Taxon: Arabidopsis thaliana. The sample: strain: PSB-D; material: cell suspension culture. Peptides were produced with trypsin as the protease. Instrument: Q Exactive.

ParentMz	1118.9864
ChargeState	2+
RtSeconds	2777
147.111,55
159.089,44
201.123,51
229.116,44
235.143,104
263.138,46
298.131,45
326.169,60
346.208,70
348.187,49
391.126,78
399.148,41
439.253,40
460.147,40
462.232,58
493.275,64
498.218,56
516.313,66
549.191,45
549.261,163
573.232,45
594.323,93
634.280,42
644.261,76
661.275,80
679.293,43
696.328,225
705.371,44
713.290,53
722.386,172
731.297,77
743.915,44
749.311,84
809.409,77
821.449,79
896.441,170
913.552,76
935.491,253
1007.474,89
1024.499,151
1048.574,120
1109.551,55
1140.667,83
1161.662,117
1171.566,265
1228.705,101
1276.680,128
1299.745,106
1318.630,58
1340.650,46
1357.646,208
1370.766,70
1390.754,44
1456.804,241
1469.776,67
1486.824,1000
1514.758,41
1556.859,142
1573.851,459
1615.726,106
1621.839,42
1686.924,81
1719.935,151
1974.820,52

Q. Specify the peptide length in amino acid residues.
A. It contains 18 residues.

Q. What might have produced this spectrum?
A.
- VYDDEEEWFQSIFSNSNK, probability 0.99

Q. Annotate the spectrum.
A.
m/z 147.111: y1
m/z 159.089: imm(W)
m/z 235.143: a2
m/z 263.138: b2
m/z 348.187: y3
m/z 462.232: y4
m/z 549.261: y5
m/z 679.293: y6-17
m/z 696.328: y6
m/z 809.409: y7
m/z 896.441: y8
m/z 1007.474: y9-17
m/z 1024.499: y9
m/z 1171.566: y10
m/z 1357.646: y11
m/z 1615.726: y13
m/z 1974.820: y16
Likely interfering peptide: ASMGSDLSPLDLINVQTFAQK [z=2] - y3 346.208, y4 493.275, b6 549.191, y5 594.323, b8 749.311, y7 821.449, y8 935.491, y9 1048.574, y10 1161.662, y11 1276.680, y13 1486.824, y14 1573.851, y15 1686.924